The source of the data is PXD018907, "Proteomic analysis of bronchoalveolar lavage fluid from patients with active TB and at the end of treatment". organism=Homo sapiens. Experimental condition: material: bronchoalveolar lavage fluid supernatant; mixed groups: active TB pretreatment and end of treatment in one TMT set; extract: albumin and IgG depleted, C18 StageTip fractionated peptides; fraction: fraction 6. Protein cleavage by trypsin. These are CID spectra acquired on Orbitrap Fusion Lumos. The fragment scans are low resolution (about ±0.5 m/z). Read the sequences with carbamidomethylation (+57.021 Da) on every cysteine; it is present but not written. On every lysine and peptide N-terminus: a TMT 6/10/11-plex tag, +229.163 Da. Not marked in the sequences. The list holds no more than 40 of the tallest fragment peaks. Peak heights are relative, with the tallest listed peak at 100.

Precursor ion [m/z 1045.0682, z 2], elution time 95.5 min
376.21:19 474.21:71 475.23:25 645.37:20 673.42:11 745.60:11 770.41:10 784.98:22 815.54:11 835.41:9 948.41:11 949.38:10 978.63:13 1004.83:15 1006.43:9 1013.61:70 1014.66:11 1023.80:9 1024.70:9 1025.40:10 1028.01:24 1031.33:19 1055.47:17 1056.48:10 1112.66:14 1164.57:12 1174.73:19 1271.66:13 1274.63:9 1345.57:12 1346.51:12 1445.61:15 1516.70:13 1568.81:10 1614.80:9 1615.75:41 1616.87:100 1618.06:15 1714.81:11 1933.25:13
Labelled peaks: 474.21 (b2), 1615.75 (y12), 645.37 (y4), 376.21 (y1), 978.63 (y7), 1271.66 (y9-17), 1346.51 (b9 13C), 1345.57 (b9), 815.54 (y6), 948.41 (b6), 1614.80 (b12), 1274.63 (b8)
Top candidate: EDPQ[+0.9840]TFYYAVAVVK
Conf.: highly likely
Mods: deamidation on Q4
Intensity explained: 32%
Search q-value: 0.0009
From protein: Serotransferrin (TF, P02787)
Protein positions: 108-121
Protein's organism: Homo sapiens